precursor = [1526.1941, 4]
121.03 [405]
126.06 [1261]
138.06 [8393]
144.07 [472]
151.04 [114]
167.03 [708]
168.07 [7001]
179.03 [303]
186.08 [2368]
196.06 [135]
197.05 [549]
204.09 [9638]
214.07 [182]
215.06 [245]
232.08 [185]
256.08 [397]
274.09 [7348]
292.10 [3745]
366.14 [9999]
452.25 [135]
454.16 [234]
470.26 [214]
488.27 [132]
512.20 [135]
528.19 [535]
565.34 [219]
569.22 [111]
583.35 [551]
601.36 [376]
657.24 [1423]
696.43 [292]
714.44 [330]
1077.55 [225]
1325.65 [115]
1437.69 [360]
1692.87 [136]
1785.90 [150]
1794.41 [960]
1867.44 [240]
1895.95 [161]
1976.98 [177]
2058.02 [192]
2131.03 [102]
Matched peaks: no ion series assigned
Matches: unassigned
Measured neutral mass: 6100.747 Da

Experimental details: Source species: Homo sapiens. The digestion used trypsin. Spectra were acquired by HCD fragmentation; the instrument was Q Exactive.